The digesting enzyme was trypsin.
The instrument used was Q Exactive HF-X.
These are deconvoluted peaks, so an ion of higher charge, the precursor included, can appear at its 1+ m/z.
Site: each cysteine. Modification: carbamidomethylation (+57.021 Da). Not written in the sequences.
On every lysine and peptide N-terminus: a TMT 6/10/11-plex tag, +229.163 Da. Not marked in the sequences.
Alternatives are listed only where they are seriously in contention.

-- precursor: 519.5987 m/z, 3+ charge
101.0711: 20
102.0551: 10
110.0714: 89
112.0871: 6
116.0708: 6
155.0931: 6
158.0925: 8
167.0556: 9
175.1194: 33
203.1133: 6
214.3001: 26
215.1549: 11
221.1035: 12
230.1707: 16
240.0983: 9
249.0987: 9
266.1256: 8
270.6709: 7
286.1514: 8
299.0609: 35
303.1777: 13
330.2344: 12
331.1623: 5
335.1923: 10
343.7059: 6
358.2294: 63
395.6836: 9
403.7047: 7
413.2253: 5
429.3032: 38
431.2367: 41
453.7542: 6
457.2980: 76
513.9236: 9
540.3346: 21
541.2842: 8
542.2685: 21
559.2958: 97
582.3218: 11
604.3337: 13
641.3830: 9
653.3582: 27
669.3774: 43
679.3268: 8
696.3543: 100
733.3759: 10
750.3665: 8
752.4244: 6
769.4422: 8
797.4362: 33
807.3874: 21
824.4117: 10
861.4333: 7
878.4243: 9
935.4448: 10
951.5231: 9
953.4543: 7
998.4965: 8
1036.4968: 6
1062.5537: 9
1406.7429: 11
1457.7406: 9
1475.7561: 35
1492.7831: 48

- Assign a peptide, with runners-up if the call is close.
  QVM(+15.99)EQHQQQR
Confidence: 0.99
Also possible: none found

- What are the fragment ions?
  immonium Q at 101.0711, immonium E at 102.0551, immonium H at 110.0714, immonium R-17 at 112.0871, y1-17 at 158.0925, y1 at 175.1194, whole tag at 230.1707, int. QH at 266.1256, y2-17 at 286.1514, y2 at 303.1777, a1 at 330.2344, b1 at 358.2294, y3-18 at 413.2253, a2 at 429.3032, y3 at 431.2367, b2 at 457.2980, precursor-17^3 at 513.9236, b3-64 at 540.3346, y4-18 at 541.2842, y4-17 at 542.2685, y4 at 559.2958, b3 at 604.3337, b4-64 at 669.3774, y5-17 at 679.3268, y5 at 696.3543, b4 at 733.3759, b5-64 at 797.4362, y6-17 at 807.3874, y6 at 824.4117, b5 at 861.4333, y7-18 at 935.4448, y7 at 953.4543, b6 at 998.4965, y8-64 at 1036.4968, b7-64 at 1062.5537

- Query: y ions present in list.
  y1, y2, y3, y4, y5, y6 and y7.

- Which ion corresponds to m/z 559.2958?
  m/z: 559.2958 | Ion: y4 | Description: the last 4 residues (QQQR), charge 1+

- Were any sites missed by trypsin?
  No.